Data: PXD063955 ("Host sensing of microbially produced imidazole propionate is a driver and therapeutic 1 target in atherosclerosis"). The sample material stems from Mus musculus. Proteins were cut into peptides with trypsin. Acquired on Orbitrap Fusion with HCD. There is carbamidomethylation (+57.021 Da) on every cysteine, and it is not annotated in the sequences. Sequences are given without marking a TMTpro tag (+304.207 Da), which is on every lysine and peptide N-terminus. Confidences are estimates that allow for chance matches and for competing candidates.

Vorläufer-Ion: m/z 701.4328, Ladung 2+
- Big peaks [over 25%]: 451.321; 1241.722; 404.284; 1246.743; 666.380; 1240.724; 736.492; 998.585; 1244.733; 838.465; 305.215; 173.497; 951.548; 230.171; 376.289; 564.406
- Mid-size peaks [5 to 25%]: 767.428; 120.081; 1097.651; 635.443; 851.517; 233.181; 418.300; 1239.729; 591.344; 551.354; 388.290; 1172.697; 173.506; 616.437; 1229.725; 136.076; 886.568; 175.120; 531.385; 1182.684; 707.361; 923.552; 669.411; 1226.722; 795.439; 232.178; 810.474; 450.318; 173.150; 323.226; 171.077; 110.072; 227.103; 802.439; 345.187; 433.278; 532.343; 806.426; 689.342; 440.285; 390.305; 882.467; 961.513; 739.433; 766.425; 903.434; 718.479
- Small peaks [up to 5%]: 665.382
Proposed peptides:
1) VFDTALK	99%
PTMs: only the fixed ones
Formula: C53[13C]14H110N10[15N]4O17
Calculated mass: 1400.8524 Da
Matched intensity: 49%
Bonds covered: 6 of 6
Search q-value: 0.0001
From protein: Interferon-activable protein 204 (Ifi204, P0DOV2)
Residues: 470-476
Taxon: Mus musculus
Neutral mass: 1400.851 Da
Stretches of unproven order: none
Peaks accounted for: 451.321 = y1+, 564.406 = y2+, 635.443 = y3+, 736.492 = y4+, 851.517 = y5+, 998.585 = y6+, 404.284 = b1+, 551.354 = b2+, 666.380 = b3+, 767.428 = b4+, 838.465 = b5+, 951.548 = b6+, 718.479 = y4-H2O+, 376.289 = a1+, 739.433 = a4+, 810.474 = a5+, 923.552 = a6+, 120.081 = imm F, 305.215 = intact tag